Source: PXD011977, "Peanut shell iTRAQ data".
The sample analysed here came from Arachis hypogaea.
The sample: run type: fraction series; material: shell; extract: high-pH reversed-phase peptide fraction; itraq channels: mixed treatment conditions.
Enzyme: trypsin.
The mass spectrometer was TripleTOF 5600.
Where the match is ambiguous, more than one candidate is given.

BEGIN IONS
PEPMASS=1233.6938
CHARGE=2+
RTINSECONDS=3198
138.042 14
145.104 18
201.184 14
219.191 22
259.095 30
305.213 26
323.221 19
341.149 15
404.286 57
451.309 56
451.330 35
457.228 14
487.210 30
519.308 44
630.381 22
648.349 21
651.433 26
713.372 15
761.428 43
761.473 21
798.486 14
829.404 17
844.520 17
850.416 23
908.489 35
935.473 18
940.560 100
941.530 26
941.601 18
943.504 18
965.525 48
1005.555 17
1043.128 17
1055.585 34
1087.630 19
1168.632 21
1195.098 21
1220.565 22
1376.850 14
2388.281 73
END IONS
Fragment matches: [(451.309, "y1+ +K[iTRAQ8plex]"), (651.433, "y3+ +SI"), (404.286, "b1+ +[iTRAQ8plex]-V"), (519.308, "b2+ +D"), (648.349, "b3+ +E"), (761.428, "b4+ +I"), (908.489, "b5+ +F"), (965.525, "b6+ +G"), (305.213, "intact tag")]
Match: [iTRAQ8plex]-VDEIFGPINESYFSIK[iTRAQ8plex]
Match probability: 99%
PTMs: an iTRAQ 8-plex tag on the N-terminus and an iTRAQ 8-plex tag on K16
Elemental formula: C101[13C]14H176N24[15N]2O33
Theoretical neutral mass: 2465.3304 Da
Precursor mass error: +17.3 ppm
Bond coverage: 8 of 15
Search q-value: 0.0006
Neutral mass: 2465.373 Da
Residues the ladder does not order: P7-F13, S14-I15